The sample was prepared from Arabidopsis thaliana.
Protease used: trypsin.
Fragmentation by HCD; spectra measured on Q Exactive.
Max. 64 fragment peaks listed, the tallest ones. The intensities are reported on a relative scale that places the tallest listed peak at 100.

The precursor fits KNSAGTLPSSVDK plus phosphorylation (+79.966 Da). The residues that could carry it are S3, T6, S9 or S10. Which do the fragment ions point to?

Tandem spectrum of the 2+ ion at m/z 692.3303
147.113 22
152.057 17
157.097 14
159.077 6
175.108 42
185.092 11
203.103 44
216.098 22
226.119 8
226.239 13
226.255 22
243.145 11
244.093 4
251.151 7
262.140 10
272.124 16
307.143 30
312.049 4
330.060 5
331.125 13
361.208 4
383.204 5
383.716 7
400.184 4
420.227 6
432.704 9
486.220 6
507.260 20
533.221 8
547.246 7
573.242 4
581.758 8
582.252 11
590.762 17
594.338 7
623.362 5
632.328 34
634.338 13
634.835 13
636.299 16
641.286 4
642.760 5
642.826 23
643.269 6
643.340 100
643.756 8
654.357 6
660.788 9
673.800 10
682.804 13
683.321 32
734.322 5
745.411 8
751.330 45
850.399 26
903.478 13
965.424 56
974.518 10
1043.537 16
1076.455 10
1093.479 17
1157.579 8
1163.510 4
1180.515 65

The modification lies on S3, hence KNS(+79.97)AGTLPSSVDK. Putting the modification on S3 matches y9 at 903.478 and y10 at 974.518; putting it on T6 does not. The ion evidence from y6 at 632.328, y9 at 903.478 and y10 at 974.518 matches a modified S3 and not a modification on S9. Ion evidence (y6 at 632.328, y9 at 903.478 and y10 at 974.518) fits S3, not S10.

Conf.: 0.99
Fragment assignments:
m/z 643.34: prec-H3PO4²⁺
m/z 632.33: y6
m/z 683.32: prec-H2O²⁺
m/z 147.11: y1
m/z 272.12: int. PSS
m/z 1043.54: y11-H3PO4
m/z 903.48: y9
m/z 243.15: b2
m/z 262.14: y2
m/z 974.52: y10
m/z 1157.58: y12-H3PO4
m/z 745.41: y7
m/z 226.12: b2-NH3
m/z 654.36: b7-H3PO4
m/z 486.22: int. PSSVD
m/z 734.32: b7-H2O
m/z 383.20: b4-H3PO4
m/z 361.21: y3
Another precursor seems to contribute: TTSQDVDESIC(+57.02)K (2+, m/z 691.81): b2 203.10, y2 307.14, y3 420.23, y4 507.26, b5 533.22, y5 636.30, y6 751.33, y7 850.40, y8 965.42, y9 1093.48, y10 1180.52